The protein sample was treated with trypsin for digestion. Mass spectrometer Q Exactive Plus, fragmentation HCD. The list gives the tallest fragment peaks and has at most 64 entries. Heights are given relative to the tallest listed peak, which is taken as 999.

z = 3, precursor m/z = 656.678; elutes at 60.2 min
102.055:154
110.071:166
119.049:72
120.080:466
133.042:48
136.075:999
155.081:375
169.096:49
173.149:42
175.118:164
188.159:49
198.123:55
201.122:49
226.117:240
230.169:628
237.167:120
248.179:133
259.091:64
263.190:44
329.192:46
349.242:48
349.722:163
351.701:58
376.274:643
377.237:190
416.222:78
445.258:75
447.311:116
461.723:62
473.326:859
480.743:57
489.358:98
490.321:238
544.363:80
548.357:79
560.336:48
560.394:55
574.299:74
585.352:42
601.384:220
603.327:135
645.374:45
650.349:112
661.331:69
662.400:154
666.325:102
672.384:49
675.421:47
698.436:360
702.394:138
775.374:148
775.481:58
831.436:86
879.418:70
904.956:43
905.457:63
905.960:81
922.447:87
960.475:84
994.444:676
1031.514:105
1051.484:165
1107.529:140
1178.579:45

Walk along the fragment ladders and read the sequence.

Taking the precursor at m/z 656.678 with its charge of 3+, we get a neutral mass of 1967.012 Da.

y series, C-terminal end first, starting from the mass of water plus a proton (19.018):
y1 376.274: +357.256 = K(+229.16)
y2 473.326: +97.052 = P
y3 544.363: +71.037 = A
y4 601.384: +57.021 = G
y5 698.436: +97.052 = P
Last y ion to MH+: 1269.58 = an open gap

b ions read from the N-terminal end; the starting point is a proton (1.007):
b1 377.237: +376.230 = F with the terminal +229.16
b2 490.321: +113.084 = L/I
b3 650.349: +160.028 = C(+57.02)
b5 879.418: +229.069 = a gap that could be D + N
b6 994.444: +115.026 = D
b7 1107.529: +113.085 = L/I

The complement of y 698.436 lies 163.06 from b 1107.529: Y

So far the sequence reads [+229.1629]-FLC[+57.0215](229.069 Da)DLYPGAPK[+229.1629], with masses in place of the unread parts. Read L as L or I.

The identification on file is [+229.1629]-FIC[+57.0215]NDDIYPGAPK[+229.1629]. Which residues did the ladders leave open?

ND weighs 229.070, for the gap of 229.069.
Calculated mass 1967.023 Da; observed 1967.012 Da.

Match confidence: 0.99
Explained peaks: 120.080 is Imm-F | 133.042 is Imm-C(cam) | 136.075 is Imm-Y | 155.081 is int PG | 169.096 is int AP | 226.117 is int PGA | 230.169 is whole tag | 237.167 is y2++ | 349.242 is a1 | 349.722 is y5++ | 376.274 is y1 | 377.237 is b1 | 473.326 is y2 | 490.321 is b2 | 544.363 is y3 | 601.384 is y4 | 650.349 is b3 | 698.436 is y5 | 879.418 is b5 | 994.444 is b6 | 1107.529 is b7